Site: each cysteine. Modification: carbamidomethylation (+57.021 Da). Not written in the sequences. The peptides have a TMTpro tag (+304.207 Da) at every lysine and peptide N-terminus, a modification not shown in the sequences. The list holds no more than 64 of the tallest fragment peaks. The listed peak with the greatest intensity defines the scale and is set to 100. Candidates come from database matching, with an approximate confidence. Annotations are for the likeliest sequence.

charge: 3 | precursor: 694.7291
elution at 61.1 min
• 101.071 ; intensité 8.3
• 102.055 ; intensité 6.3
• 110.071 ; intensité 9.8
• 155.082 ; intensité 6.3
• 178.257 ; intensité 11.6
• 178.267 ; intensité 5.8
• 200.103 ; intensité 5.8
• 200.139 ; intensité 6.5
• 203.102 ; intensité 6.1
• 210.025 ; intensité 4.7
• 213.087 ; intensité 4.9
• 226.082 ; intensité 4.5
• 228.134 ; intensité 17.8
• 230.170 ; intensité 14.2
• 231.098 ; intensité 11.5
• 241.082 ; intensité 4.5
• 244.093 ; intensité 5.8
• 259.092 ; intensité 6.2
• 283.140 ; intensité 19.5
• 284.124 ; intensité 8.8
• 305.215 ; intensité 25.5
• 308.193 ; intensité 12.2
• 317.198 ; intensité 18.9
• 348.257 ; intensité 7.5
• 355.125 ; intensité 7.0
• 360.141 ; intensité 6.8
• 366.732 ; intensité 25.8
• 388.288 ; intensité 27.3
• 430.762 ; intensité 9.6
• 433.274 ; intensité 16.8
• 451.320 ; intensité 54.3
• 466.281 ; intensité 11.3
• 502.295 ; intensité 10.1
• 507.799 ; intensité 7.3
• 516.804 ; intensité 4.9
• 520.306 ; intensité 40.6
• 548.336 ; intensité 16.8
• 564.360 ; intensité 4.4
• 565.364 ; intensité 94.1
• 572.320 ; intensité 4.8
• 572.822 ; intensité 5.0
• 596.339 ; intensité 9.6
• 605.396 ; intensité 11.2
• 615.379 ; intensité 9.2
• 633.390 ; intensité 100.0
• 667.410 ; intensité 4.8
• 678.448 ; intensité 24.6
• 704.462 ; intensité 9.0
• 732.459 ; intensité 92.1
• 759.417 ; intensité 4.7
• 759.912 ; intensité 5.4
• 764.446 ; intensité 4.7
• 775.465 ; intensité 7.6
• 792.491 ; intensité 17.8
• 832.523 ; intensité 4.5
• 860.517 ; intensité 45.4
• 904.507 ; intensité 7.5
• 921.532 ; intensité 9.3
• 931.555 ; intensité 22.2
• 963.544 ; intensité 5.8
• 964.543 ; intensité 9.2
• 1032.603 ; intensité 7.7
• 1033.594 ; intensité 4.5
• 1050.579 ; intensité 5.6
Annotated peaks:
| m/z | ion |
|---|---|
| 451.320 | y1 |
| 565.364 | y2 |
| 678.448 | y3 |
| 792.491 | y4 |
| 921.532 | y5 |
| 1050.579 | y6 |
| 433.274 | b1 |
| 520.306 | b2 |
| 633.390 | b3 |
| 732.459 | b4 |
| 860.517 | b5 |
| 931.555 | b6 |
| 1032.603 | b7 |
| 548.336 | y2-NH3 |
| 775.465 | y4-NH3 |
| 904.507 | y5-NH3 |
| 502.295 | b2-H2O |
| 615.379 | b3-H2O |
| 605.396 | a3 |
| 704.462 | a4 |
| 832.523 | a5 |
| 200.103 | int QA |
| 200.139 | int VQ-CO |
| 203.102 | int TE-CO |
| 213.087 | int TE-H2O |
| 226.082 | int EN-H2O |
| 228.134 | int VQ |
| 231.098 | int TE |
| 241.082 | int EE-H2O |
| 244.093 | int EN |
| 259.092 | int EE |
| 360.141 | int TEE |
| 101.071 | Imm-Q |
| 102.055 | Imm-E |
| 305.215 | cleaved tag |
Hits:
* QSLVQATEENLNK - very high, 99%
Mods: only the fixed ones | Formula: C77[13C]14H154N20[15N]4O30 | Theoretical neutral mass: 2081.1614 Da | Bonds covered: 12 of 12 | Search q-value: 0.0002 | Protein: Inter alpha-trypsin inhibitor, heavy chain 4 (Itih4, A6X935) | Organism: Mus musculus | Measured neutral mass: 2081.165 Da | Order taken from the database: none

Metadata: The analysed material came from Mus musculus. Conditions of this sample: material: heart. Proteolysis: trypsin. The fragmentation method was HCD, and the measurements were made on Orbitrap Fusion Lumos.